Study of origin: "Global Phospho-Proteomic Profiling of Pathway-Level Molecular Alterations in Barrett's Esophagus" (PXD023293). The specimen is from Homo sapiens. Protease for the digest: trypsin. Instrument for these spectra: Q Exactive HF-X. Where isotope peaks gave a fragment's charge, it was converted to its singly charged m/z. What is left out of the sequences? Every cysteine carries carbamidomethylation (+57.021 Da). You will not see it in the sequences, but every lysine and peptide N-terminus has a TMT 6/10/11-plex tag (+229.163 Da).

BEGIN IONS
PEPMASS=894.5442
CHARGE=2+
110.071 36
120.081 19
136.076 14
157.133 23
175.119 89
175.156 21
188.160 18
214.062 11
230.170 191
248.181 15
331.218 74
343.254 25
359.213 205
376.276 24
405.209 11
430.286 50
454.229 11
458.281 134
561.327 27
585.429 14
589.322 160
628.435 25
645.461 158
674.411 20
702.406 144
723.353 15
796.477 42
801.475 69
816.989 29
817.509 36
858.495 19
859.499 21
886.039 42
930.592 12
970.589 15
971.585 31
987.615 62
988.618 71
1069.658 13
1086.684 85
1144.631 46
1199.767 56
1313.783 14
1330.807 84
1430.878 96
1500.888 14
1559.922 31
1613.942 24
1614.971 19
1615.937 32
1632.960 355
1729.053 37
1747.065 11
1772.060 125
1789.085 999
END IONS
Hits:
1. EVMLVGIGDKIR: confident
Chemical formula: C74[13C]8H144N18[15N]2O21S
Calculated mass: 1787.0745 Da
Mass error: -0.3 ppm
Intensity explained: 48%
Bond coverage: 10 of 11
Protein: ATP synthase F(1) complex subunit gamma, mitochondrial (ATP5F1C, P36542)
Stretches of unproven order: G8-D9
Fragment assignments: 359.21 b1, 230.17 cleaved tag, 589.32 b3, 645.46 y3, 702.41 b4, 458.28 b2, 175.12 y1, 1086.68 y8, 1330.81 y10, 331.22 a1, 988.62 y7 M+1, 801.48 b5, 987.62 y7, 1199.77 y9, 430.29 a2, 886.04 prec-NH3^2, 817.51 y5, 971.59 b7, 561.33 a3, 628.44 y3-NH3, 859.50 b6 M+1, 674.41 a4, 858.50 b6, 970.59 y7-NH3, 1313.78 y10-NH3, 1500.89 b10, 1069.66 y8-NH3, 930.59 y6